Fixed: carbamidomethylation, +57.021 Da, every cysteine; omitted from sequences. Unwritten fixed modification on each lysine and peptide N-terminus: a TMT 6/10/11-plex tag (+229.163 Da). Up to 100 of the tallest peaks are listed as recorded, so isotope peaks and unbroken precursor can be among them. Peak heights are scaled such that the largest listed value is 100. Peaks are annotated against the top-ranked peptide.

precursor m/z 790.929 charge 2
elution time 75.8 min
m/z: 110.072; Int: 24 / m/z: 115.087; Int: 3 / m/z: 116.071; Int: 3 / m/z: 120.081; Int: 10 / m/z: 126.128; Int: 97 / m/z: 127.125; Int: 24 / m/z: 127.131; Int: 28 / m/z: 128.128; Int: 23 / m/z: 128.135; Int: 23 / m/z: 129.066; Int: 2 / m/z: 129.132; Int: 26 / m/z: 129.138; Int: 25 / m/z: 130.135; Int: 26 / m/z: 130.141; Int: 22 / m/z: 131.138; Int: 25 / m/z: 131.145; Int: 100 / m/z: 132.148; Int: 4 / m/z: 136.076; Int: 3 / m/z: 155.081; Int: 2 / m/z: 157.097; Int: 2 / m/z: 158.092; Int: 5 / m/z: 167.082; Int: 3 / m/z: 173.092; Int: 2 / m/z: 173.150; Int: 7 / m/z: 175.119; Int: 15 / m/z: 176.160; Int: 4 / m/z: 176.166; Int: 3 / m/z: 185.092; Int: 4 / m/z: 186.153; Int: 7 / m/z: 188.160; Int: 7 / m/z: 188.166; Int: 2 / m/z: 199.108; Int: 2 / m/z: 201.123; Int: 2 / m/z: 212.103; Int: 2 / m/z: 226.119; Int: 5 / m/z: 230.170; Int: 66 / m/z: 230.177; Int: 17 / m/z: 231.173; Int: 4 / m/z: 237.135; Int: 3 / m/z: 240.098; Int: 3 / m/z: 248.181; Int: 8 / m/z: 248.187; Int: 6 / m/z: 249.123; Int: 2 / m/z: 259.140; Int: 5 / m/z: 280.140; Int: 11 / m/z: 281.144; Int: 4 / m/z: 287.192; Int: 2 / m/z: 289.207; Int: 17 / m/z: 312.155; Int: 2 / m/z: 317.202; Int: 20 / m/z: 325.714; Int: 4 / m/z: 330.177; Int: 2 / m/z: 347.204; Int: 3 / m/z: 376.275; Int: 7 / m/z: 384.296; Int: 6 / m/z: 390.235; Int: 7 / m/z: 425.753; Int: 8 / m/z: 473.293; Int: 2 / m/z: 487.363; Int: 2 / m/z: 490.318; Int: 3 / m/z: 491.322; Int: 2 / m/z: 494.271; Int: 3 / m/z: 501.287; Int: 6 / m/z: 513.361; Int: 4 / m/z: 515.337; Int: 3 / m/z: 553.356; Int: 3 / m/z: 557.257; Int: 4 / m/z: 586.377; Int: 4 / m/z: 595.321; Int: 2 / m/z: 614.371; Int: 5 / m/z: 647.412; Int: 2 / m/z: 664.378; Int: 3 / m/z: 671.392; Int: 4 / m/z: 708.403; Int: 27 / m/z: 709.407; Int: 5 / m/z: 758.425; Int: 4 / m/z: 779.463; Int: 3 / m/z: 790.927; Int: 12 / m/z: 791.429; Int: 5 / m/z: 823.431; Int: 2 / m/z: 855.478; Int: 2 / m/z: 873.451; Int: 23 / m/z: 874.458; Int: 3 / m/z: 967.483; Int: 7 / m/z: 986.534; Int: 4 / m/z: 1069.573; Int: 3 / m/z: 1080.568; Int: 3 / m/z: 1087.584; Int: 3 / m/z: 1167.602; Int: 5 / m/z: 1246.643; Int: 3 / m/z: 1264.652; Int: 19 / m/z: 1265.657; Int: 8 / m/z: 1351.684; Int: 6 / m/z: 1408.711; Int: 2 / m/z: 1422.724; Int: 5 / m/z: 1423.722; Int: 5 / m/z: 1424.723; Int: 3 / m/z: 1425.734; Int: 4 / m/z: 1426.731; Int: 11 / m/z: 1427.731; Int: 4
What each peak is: 175.12 y1 +R, 347.20 y3 +AT, 494.27 y4 +F, 595.32 y5 +T, 708.40 y6 +L, 823.43 y7 +D, 967.48 y9 +GS, 1080.57 y10 +L, 1167.60 y11 +S, 1264.65 y12 +P, 317.20 b1 +S, 501.29 b3 +PS, 614.37 b4 +L, 671.39 b5 +G, 758.43 b6 +S, 873.45 b7 +D, 986.53 b8 +L, 1087.58 b9 +T, 158.09 y1-17, 259.14 y2-17, 330.18 y3-17, 1246.64 y12-18, 1069.57 b9-18, 289.21 a1, 473.29 a3, 586.38 a4, 790.93 precursor^2+, 557.26 int PSLGSD, 120.08 imm. F, 230.17 intact tag, 126.13 reporter ion, 127.13 reporter ion, 127.13 reporter ion, 128.13 reporter ion, 128.14 reporter ion, 129.13 reporter ion, 129.14 reporter ion, 130.14 reporter ion, 130.14 reporter ion, 131.14 reporter ion, 131.15 reporter ion, 132.15 reporter ion M+1, 231.17 intact tag M+1, 709.41 y6 M+1, 791.43 precursor^2+ M+1, 874.46 b7 M+1, 1265.66 y12 M+1
Plausible peptides:
1. SPSLGSDLTFATR (0.99)
Elemental formula: C66[13C]4H114N17[15N]O23; Calculated monoisotopic mass: 1579.8409 Da; Matched intensity: 75%; Bonds covered: 11 of 12; Taxon: Homo sapiens; Measured neutral mass: 1579.843 Da; Residues the ladder does not order: A11-T12

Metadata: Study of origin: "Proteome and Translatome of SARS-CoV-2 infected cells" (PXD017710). Species: Homo sapiens. Experimental condition: run type: fraction series; material: cells; fraction: 5. Proteins were subjected to digestion with trypsin. The measurements used Q Exactive HF as the mass spectrometer and HCD for fragmentation.